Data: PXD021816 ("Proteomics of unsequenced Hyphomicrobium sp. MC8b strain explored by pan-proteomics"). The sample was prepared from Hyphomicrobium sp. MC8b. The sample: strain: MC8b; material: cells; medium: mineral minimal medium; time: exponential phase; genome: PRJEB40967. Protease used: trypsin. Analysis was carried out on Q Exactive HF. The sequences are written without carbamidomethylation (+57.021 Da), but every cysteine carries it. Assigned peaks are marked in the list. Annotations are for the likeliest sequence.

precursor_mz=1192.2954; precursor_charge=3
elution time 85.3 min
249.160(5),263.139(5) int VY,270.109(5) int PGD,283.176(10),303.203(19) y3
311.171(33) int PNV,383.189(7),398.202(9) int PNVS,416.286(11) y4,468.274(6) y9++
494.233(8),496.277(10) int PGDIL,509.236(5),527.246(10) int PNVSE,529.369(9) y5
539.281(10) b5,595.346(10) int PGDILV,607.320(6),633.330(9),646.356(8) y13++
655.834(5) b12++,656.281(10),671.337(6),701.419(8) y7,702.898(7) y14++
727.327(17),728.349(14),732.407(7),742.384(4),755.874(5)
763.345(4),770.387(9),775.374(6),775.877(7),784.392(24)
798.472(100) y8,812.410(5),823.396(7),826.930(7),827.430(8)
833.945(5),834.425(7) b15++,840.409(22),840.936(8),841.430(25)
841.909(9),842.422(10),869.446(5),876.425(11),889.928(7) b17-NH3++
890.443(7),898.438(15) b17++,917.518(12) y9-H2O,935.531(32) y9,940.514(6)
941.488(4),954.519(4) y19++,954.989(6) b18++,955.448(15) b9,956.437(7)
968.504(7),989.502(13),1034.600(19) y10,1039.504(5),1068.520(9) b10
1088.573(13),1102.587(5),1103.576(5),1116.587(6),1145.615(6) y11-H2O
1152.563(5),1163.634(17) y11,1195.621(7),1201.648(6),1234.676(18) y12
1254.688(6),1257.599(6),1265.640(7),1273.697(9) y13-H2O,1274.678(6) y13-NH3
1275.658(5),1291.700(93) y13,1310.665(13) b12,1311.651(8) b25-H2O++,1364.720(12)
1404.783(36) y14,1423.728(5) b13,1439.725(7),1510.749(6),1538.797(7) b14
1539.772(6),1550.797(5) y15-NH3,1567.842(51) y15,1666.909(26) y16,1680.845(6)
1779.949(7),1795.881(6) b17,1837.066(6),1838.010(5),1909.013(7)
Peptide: DIPNVSEEALKNLDEAGIVYIGAEVHPGDILVGK 99%
Calculated monoisotopic mass: 3573.8566 Da | Share of listed intensity explained: 60% | Bonds covered: 21 of 33